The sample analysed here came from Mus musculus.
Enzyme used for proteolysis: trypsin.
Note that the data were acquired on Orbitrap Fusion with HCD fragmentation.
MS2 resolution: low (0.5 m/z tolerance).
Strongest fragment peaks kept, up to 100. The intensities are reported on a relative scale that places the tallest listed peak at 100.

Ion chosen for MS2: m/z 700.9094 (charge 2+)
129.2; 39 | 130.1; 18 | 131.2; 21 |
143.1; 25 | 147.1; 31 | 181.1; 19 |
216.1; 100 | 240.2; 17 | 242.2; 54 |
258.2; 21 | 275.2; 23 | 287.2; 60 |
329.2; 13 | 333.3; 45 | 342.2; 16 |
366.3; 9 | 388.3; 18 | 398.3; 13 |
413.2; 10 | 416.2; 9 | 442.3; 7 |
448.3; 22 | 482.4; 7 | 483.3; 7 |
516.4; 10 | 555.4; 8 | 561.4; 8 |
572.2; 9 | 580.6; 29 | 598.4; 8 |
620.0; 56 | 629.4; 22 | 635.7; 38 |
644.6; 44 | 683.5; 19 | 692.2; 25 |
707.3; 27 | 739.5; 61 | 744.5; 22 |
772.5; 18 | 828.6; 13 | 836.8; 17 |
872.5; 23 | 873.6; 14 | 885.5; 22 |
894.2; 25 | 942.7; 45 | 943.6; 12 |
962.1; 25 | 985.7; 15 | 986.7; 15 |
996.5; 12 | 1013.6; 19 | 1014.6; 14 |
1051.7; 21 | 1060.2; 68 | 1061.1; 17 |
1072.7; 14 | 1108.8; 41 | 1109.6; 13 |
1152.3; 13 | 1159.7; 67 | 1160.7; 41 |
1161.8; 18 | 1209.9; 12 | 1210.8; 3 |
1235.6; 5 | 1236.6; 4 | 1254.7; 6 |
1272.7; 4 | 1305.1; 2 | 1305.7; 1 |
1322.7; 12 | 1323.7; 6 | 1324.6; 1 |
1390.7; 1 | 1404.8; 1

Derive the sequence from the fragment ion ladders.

A neutral mass of 1399.804 Da follows from the precursor at m/z 700.9094 with charge 2+.

With water plus a proton (19.018) as the starting point, the y ladder from the C-terminus reads:
y1 147.1: +128.1 = K/Q
y2 275.2: +128.1 = K/Q
y3 388.3: +113.1 = L/I
y4 516.4: +128.1 = K/Q
y5 629.4: +113.0 = L/I
y6 744.5: +115.1 = D
y7 872.5: +128.0 = K/Q
y8 985.7: +113.2 = L/I
y9 1072.7: +87.0 = S
y10 1159.7: +87.0 = S
Step from the final y ion to the whole peptide (MH+): 241.1 = perhaps K/Q + L/I (order unknown)

b ions read from the N-terminal end; the starting point is a proton (1.007):
b2 242.2: +241.2 = perhaps K/Q + L/I (order unknown)
b3 329.2: +87.0 = S
b4 416.2: +87.0 = S
b(n) 772.5: +356.3 = a stretch that the mass alone does not identify
b(n) 885.5: +113.0 = L/I
b(n) 1013.6: +128.1 = K/Q
b(n) 1254.7: +241.1 = perhaps K/Q + L/I (order unknown)
Going from the last b ion to the whole peptide (MH+ minus water): 128.1 = K/Q

So far the sequence reads <241.2>SSL(K/Q)DL(K/Q)L(K/Q)(K/Q), with masses in place of the unread parts. L is written for L/I.

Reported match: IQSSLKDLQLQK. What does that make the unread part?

241.2 = IQ (calculated 241.143)
Its calculated mass is 1399.803 Da, and the precursor gives 1399.804.

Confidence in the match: 99%
What each peak is: {"y_1": 147.1, "y_2": 275.2, "y_3": 388.3, "y_4": 516.4, "y_5": 629.4, "y_6": 744.5, "y_7": 872.5, "y_8": 985.7, "y_9": 1072.7, "y_10": 1159.7, "y_10 2+": 580.6, "y_11 2+": 644.6, "b_2": 242.2, "b_3": 329.2, "b_4": 416.2, "b_7": 772.5, "b_8": 885.5, "b_9": 1013.6, "b_11": 1254.7, "y_1-H2O": 129.2, "y_2-NH3": 258.2, "b_4-H2O": 398.3, "b_9-NH3": 996.5, "parent-H2O 2+": 692.2, "y_7 M+1": 873.6, "b_9 M+1": 1014.6, "y_10 M+1": 1160.7}